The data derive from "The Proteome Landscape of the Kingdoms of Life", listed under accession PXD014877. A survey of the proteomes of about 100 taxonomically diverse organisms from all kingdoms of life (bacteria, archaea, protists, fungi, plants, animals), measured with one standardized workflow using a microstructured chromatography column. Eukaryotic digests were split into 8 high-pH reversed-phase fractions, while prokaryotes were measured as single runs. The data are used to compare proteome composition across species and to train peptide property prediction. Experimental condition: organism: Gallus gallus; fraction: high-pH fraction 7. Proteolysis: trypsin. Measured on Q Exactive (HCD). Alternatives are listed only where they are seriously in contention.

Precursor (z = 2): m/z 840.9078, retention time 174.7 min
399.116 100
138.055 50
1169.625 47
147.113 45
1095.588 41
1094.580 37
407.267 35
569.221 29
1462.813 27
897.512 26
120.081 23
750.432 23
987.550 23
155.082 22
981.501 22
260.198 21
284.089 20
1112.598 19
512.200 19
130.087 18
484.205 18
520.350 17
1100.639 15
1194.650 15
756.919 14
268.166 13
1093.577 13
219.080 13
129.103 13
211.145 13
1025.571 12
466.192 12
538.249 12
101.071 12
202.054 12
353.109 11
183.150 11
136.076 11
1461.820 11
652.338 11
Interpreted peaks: 147.113 -> y1 +K, 260.198 -> y2 +I, 407.267 -> y3 +F, 520.350 -> y4 +I, 897.512 -> y7 +FTE, 1025.571 -> y8 +Q, 1112.598 -> y9 +S, 1169.625 -> y10 +G, 284.089 -> b3 +(pyro)-QGD, 399.116 -> b4 +D, 512.200 -> b5 +L, 569.221 -> b6 +G, 129.103 -> y1-H2O, 130.087 -> y1-NH3, 1094.580 -> y9-H2O, 484.205 -> a5, 101.071 -> Q immonium, 120.081 -> F immonium, 1095.588 -> y9-H2O isotope
Suggested sequence: (pyro)-QGDDLGSQFTEIFIK
P(correct): 99%
Also possible: n/a
Molecular formula: C76H113N17O26 | Explained intensity: 61% | Bond coverage: 10 of 14 | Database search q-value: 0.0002 | Stretches of unproven order: Q1-D3, F9-E11